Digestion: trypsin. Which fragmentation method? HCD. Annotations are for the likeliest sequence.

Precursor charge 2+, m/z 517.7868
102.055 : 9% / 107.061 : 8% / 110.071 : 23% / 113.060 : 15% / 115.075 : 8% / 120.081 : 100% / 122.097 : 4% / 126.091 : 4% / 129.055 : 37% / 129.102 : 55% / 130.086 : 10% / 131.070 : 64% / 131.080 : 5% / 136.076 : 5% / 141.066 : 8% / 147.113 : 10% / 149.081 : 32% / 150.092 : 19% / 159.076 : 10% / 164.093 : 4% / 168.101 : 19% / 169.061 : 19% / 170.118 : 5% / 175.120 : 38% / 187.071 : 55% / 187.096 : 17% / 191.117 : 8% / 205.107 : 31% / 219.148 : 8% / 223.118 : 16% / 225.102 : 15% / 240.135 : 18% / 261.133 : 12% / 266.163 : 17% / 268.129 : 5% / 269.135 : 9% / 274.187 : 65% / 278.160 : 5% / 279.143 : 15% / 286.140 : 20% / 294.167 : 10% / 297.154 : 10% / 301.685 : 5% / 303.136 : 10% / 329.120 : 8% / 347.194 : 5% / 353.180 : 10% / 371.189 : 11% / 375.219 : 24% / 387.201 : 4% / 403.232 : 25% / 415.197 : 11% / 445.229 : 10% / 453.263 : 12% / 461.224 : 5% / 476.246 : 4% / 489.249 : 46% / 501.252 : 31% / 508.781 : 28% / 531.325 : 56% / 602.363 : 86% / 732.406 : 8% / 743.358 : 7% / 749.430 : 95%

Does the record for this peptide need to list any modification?
No, there is none to report.

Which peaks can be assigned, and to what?
102.055 -> a1, 120.081 -> immonium F, 159.076 -> a2, 169.061 -> b2-H2O, 175.120 -> y1, 187.071 -> b2, 266.163 -> y4²⁺, 268.129 -> b3-H2O, 274.187 -> y2, 286.140 -> b3, 301.685 -> y5²⁺, 375.219 -> y6²⁺, 403.232 -> y3, 415.197 -> b4-H2O, 453.263 -> y8²⁺, 508.781 -> precursor-H2O²⁺, 531.325 -> y4, 602.363 -> y5, 732.406 -> y6-NH3, 749.430 -> y6

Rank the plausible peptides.
EGVFAKEVR 0.99